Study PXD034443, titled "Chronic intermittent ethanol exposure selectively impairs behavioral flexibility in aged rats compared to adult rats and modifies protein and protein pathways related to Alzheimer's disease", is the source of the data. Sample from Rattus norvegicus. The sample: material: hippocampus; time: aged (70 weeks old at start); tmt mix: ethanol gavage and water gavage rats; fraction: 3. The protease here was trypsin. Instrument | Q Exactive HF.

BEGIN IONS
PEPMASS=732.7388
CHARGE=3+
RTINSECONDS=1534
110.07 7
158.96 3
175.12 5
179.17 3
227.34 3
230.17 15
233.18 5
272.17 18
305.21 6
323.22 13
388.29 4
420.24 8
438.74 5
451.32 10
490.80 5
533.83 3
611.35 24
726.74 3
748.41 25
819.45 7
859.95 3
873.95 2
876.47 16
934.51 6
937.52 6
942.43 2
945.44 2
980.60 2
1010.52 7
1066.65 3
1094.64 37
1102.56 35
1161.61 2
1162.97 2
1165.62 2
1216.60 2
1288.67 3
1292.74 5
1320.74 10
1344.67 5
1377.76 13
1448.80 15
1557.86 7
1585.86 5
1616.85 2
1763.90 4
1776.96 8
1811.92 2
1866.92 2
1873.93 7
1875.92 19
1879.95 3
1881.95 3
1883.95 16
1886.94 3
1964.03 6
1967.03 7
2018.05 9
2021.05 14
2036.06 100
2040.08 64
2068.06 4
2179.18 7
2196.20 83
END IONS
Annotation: 451.32 (y1+); 611.35 (y2+); 748.41 (y3+); 819.45 (y4+); 876.47 (y5+); 438.74 (y5++); 1102.56 (y7+); 1216.60 (y8+); 1344.67 (y10+); 1776.96 (y11+); 420.24 (b1+); 980.60 (b4+); 490.80 (b4++); 1094.64 (b5+); 1320.74 (b7+); 1377.76 (b8+); 1448.80 (b9+); 1585.86 (b10+); 1066.65 (a5+); 1292.74 (a7+); 1557.86 (a10+); 726.74 (precursor-H2O+++); 2196.20 (precursor+); 110.07 (Imm-H); 305.21 (tag ion)
Best candidate: (tmtpro)-DK(tmtpro)GANPEGAHC(cam)K(tmtpro)
Match confidence: 99%
Other candidates: none
PTMs: a TMTpro tag on the N-terminus, a TMTpro tag on K2, carbamidomethylation on C11 and a TMTpro tag on K12 | Formula: C75[13C]21H157N21[15N]6O28S | Calculated mass: 2195.1939 Da | Precursor error: +0.3 ppm | Cleavages seen: 9 of 11 | Protein's organism: Rattus norvegicus